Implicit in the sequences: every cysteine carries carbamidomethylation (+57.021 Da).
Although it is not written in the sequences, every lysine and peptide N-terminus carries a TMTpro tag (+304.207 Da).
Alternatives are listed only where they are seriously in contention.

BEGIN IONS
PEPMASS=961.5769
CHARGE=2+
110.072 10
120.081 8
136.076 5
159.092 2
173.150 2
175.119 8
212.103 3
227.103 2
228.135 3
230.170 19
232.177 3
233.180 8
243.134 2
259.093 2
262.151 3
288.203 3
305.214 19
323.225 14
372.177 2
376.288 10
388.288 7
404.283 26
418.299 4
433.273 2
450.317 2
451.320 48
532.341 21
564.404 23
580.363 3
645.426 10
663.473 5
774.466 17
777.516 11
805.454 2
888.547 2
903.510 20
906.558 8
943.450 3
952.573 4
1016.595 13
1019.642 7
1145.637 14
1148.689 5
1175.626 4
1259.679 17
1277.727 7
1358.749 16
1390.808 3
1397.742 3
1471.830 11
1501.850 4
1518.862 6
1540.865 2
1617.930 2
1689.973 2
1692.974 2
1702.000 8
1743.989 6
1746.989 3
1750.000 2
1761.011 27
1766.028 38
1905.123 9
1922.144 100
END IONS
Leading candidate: VQLEELENVLK, probability 0.99
PTMs: only the fixed ones
Formula: C74[13C]14H150N16[15N]4O26
Theoretical neutral mass: 1921.1381 Da
Error: +0.6 ppm
Share of listed intensity explained: 66%
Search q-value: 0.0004
Taxon: Python bivittatus
Residues whose order the peaks leave open: none
Fragment assignments:
mz,ion
243.134,internal LE
259.093,internal EE
305.214,cleaved tag
372.177,internal LEE
376.288,a1
404.283,b1
451.320,y1
532.341,b2
564.404,y2
645.426,b3
663.473,y3
774.466,b4
777.516,y4
888.547,y5-H2O
903.510,b5
906.558,y5
952.573,parent-H2O 2+
1016.595,b6
1019.642,y6
1145.637,b7
1148.689,y7
1259.679,b8
1277.727,y8
1358.749,b9
1390.808,y9
1471.830,b10
1501.850,y10-NH3
1518.862,y10
1922.144,parent

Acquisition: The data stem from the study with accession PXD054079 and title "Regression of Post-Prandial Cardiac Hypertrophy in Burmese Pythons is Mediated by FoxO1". Material from Python bivittatus was analysed. Sample details: material: heart ventricle tissue; mixed: pooled feeding timepoints (TMT multiplex). The protein sample was treated with trypsin for digestion. Acquisition was done on Q Exactive HF-X. Charge deconvolution was applied to those fragments whose charge was readable.